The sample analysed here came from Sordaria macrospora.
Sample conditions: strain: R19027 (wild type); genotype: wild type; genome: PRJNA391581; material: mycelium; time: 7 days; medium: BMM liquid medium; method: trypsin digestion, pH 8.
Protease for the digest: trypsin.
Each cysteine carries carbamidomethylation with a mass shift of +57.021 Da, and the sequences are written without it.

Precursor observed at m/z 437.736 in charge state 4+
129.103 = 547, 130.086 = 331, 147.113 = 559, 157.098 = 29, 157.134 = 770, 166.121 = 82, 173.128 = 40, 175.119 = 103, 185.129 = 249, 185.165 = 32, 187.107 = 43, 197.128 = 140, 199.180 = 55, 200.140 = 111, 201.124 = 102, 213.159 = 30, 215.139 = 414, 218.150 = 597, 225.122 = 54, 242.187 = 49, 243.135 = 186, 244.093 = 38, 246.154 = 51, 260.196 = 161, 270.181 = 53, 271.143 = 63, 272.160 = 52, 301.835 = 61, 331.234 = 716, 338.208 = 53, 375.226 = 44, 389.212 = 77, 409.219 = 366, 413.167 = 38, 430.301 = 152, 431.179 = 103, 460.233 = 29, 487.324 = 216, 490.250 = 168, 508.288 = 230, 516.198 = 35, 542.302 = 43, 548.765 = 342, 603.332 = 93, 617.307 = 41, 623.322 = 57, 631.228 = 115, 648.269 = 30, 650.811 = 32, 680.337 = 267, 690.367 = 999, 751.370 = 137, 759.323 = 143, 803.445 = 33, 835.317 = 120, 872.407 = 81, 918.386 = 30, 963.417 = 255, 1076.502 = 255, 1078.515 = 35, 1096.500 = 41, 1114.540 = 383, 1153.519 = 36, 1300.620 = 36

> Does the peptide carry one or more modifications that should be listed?
Nope.

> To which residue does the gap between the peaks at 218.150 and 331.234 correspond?
Between the peaks lies a gap of 113.084, matching leucine or isoleucine (L/I), for which the residue mass is 113.084.

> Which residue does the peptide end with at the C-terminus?
Residue: lysine (K).

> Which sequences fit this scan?
ELLKDRDEDFGVLAK - almost certain

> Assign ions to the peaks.
129.10 -> y1-H2O; 130.09 -> y1-NH3; 147.11 -> y1; 166.12 -> y3^2; 200.14 -> y2-H2O; 201.12 -> y2-NH3; 215.14 -> a2; 218.15 -> y2; 225.12 -> b2-H2O; 243.14 -> b2; 270.18 -> int(GVL); 331.23 -> y3; 338.21 -> b3-H2O; 430.30 -> y4; 487.32 -> y5; 548.77 -> b9-H2O^2; 650.81 -> b11-H2O^2; 1114.54 -> b9; 1300.62 -> b11-H2O
Likely interfering peptide: TGITSVAGDVYAR, charge 3, m/z 437.23; its peaks: 175.12 -> y1; 246.15 -> y2; 272.16 -> b3; 409.22 -> y3; 508.29 -> y4; 680.34 -> y6; 751.37 -> y7